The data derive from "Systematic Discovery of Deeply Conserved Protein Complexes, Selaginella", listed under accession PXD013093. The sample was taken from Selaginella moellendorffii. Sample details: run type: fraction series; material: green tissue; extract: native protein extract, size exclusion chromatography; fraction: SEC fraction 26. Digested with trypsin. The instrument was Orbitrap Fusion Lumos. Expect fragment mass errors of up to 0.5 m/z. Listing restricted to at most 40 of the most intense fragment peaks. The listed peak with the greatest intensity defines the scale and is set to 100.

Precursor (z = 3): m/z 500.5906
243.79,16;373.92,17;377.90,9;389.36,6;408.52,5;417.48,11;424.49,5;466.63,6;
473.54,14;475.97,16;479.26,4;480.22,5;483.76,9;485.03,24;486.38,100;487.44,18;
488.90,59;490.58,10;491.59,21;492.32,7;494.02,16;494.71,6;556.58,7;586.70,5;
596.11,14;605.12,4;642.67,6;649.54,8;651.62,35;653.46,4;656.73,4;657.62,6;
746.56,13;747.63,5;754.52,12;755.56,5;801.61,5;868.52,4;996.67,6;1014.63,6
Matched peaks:
mz,ion
243.79,y(4)^2+
373.92,y(6)^2+
377.90,b(6)^2+
389.36,y(3)
417.48,b(7)-H2O^2+
424.49,y(7)^2+
486.38,y(4)
487.44,y(4) isotope
488.90,y(8)-H2O^2+
556.58,b(9)^2+
596.11,y(10)-H2O^2+
605.12,y(10)^2+
649.54,y(5)
653.46,b(5)
746.56,y(6)
747.63,y(6) isotope
754.52,b(6)
755.56,b(6) isotope
996.67,b(8)-H2O
1014.63,b(8)
Sequence: YKVDM[Oxidation]TPYPTLR (confidence 99%)
Modified residues: oxidation on M5
Calculated monoisotopic mass: 1498.7490 Da
Precursor mass error: +0.6 ppm
Explained intensity: 61%
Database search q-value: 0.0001